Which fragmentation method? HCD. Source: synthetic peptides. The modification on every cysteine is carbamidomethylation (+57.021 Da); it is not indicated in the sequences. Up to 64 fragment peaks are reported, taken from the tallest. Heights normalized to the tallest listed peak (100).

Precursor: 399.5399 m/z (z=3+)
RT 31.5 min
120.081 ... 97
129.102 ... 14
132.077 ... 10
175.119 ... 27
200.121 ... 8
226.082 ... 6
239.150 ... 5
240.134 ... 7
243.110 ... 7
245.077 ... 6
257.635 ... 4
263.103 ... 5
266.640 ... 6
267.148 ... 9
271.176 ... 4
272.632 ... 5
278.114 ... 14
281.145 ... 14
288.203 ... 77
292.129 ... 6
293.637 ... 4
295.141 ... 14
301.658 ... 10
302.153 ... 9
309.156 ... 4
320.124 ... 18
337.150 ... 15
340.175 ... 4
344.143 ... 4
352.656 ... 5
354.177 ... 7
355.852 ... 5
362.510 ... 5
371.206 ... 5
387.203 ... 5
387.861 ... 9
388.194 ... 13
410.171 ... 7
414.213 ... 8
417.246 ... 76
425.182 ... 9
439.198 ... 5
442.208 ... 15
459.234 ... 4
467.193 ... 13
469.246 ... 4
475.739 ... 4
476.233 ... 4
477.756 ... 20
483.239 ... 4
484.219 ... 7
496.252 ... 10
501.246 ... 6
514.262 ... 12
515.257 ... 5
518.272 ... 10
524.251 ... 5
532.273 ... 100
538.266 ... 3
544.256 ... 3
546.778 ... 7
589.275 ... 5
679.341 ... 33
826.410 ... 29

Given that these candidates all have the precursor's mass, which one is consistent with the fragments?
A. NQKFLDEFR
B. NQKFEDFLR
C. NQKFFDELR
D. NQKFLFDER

C, that is, NQKFFDELR. Per candidate, the matched b and y ions number 8 for A, 9 for B, 12 for C and 8 for D.

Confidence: 99%
What each peak is: 120.081 immonium F, 175.119 y1+, 200.121 y3-H2O++, 226.082 b2-NH3+, 243.110 b2+, 245.077 int. DE, 257.635 y4-H2O++, 263.103 int. FD, 266.640 y4++, 267.148 int. FF-CO, 271.176 y2-NH3+, 288.203 y2+, 295.141 int. FF, 340.175 y5++, 354.177 b3-NH3+, 371.206 b3+, 410.171 int. FFD, 417.246 y3+, 469.246 y7-NH3++, 477.756 y7++, 501.246 b4-NH3+, 514.262 y4-H2O+, 518.272 b4+, 532.273 y4+, 538.266 int. KFFD, 679.341 y5+, 826.410 y6+